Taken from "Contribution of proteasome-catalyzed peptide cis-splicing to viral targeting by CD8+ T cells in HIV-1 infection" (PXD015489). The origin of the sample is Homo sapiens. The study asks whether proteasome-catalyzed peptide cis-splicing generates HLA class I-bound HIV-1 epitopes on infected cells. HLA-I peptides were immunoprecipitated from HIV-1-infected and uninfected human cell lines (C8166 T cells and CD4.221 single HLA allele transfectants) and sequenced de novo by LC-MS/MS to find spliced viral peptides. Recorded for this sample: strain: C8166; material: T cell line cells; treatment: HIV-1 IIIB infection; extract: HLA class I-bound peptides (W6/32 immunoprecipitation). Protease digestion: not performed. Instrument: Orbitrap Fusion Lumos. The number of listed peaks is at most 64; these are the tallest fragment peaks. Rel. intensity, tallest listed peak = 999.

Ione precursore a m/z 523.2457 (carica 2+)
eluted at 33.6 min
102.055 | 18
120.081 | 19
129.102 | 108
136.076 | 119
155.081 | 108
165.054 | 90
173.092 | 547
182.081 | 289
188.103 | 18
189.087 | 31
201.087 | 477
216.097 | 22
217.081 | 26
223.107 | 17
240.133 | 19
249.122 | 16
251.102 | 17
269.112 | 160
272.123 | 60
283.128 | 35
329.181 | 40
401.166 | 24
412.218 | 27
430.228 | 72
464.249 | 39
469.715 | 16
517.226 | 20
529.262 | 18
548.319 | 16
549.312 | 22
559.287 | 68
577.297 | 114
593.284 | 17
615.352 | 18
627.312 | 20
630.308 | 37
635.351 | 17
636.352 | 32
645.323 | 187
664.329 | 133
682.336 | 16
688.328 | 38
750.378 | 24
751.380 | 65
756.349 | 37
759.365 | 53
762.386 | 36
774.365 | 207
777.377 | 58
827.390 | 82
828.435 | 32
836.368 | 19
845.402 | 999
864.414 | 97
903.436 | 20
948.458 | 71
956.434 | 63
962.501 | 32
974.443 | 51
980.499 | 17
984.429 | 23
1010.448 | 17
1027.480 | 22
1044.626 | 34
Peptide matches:
1. AEAEKTFSY (99%)
Calculated monoisotopic mass: 1044.4764 Da | Precursor mass error: +0.4 ppm | Intensity explained: 73% | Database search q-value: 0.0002 | Protein: Trafficking protein particle complex subunit 4 (TRAPPC4, Q9Y296) | Species: Homo sapiens | Observed mass: 1044.477 Da | Stretches of unproven order: none
Peak identities:
* 182.081 = y1
* 269.112 = y2
* 517.226 = y4
* 645.323 = y5
* 774.365 = y6
* 845.402 = y7
* 974.443 = y8
* 201.087 = b2
* 272.123 = b3
* 401.166 = b4
* 529.262 = b5
* 630.308 = b6
* 777.377 = b7
* 864.414 = b8
* 251.102 = y2-H2O
* 627.312 = y5-H2O
* 756.349 = y6-H2O
* 827.390 = y7-H2O
* 956.434 = y8-H2O
* 759.365 = b7-H2O
* 173.092 = a2
* 249.122 = TF internal
* 329.181 = AEK internal
* 430.228 = AEKT internal
* 464.249 = KTFS internal
* 102.055 = Imm-E
* 120.081 = Imm-F
* 136.076 = Imm-Y